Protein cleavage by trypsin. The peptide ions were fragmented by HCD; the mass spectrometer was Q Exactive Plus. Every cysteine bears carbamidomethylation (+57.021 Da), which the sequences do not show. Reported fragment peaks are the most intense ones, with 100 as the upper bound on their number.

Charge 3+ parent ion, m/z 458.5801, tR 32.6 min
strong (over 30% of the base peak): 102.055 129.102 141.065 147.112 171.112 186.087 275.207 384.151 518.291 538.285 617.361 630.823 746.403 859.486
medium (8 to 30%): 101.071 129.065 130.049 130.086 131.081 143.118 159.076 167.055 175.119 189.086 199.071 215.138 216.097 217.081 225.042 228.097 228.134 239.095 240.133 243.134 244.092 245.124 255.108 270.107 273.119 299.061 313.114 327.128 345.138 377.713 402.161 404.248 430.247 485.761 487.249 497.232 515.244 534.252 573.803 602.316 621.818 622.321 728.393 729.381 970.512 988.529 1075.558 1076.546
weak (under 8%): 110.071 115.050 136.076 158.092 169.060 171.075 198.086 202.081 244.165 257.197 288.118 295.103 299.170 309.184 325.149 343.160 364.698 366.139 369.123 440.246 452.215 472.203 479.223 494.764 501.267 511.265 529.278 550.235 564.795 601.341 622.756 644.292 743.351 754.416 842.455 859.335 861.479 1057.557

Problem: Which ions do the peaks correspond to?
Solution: 147.112 y1+ | 275.207 y2+ | 404.248 y3+ | 518.291 y4+ | 617.361 y5+ | 309.184 y5++ | 746.403 y6+ | 859.486 y7+ | 430.247 y7++ | 988.529 y8+ | 494.764 y8++ | 1075.558 y9+ | 538.285 y9++ | 573.803 y10++ | 602.316 y11++ | 630.823 y12++ | 171.112 b2+ | 228.134 b3+ | 299.170 b4+ | 515.244 b6+ | 129.102 y1-H2O+ | 130.086 y1-NH3+ | 257.197 y2-H2O+ | 501.267 y4-NH3+ | 728.393 y6-H2O+ | 729.381 y6-NH3+ | 364.698 y6-H2O++ | 842.455 y7-NH3+ | 970.512 y8-H2O+ | 485.761 y8-H2O++ | 1057.557 y9-H2O+ | 529.278 y9-H2O++ | 564.795 y10-H2O++ | 621.818 y12-H2O++ | 497.232 b6-H2O+ | 143.118 a2+ | 487.249 a6+ | 101.071 internal GA-CO | 115.050 internal GG | 129.065 internal GA | 131.081 internal AS-CO | 141.065 internal AS-H2O | 159.076 internal AS | 186.087 internal GGA | 189.086 internal SE-CO | 198.086 internal GAS-H2O | 199.071 internal SE-H2O | 215.138 internal EI-CO | 216.097 internal GAS | 217.081 internal SE | 243.134 internal EI | 244.092 internal NE | 270.107 internal ASE-H2O | 273.119 internal GGAS | 288.118 internal ASE | 325.149 internal EVN-H2O | 343.160 internal EVN | 345.138 internal GASE | 472.203 internal EVNE | 102.055 immonium E | 622.321 y12-H2O++ iso1

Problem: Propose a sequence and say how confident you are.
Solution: IGGASEIEVNEKK
Reliability: 0.99

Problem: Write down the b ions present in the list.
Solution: b2, b3, b4 and b6.

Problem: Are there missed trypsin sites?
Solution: 1 skipped, after K12.

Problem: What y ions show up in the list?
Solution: y1, y2, y3, y4, y5, y6, y7, y8, y9, y10, y11 and y12.

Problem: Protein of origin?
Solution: Uncharacterized protein (AXG93_2619s1100, A0A176VMT4), residues 414 to 426; it is shared, with other genes numbering 1.